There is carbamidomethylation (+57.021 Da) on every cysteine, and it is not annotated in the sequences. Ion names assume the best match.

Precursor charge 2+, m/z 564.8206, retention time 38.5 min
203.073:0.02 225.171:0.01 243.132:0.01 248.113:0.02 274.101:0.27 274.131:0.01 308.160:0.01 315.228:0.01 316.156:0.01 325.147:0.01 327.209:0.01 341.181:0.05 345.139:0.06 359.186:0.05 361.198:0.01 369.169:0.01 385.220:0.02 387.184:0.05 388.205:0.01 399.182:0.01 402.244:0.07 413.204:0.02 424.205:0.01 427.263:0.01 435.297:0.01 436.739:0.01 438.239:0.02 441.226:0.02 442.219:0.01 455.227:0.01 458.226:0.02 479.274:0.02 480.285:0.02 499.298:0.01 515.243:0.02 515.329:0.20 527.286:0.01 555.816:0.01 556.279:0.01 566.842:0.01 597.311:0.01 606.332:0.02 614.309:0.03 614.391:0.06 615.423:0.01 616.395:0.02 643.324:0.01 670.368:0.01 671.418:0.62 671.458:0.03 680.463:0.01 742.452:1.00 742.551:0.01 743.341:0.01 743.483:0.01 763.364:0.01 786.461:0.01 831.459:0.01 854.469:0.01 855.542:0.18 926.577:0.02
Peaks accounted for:
mz,ion
274.101,b(3)
369.169,b(4)-H2O
385.220,y(3)-NH3
387.184,b(4)
402.244,y(3)
458.226,b(5)
515.243,b(6)
515.329,y(4)
555.816,parent-H2O^2
614.309,b(7)
614.391,y(5)
671.418,y(6)
742.452,y(7)
855.542,y(8)
926.577,y(9)
Hits: {"SDAIAGVINLR": "almost certain"}
Molecular formula: C48H85N15O16; Share of listed intensity explained: 77%; From protein: TonB-dependent outer membrane receptor (CCNA_01738, A0A0H3C848); Protein's organism: Caulobacter vibrioides; Precursor neutral mass: 1127.627 Da; Residues the ladder does not order: S1-D2, N9-R11

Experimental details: Taxonomy: Caulobacter vibrioides NA1000. Recorded for this sample: strain: NA1000; medium: PYE. The sample was digested using trypsin. The spectra were recorded on timsTOF Pro.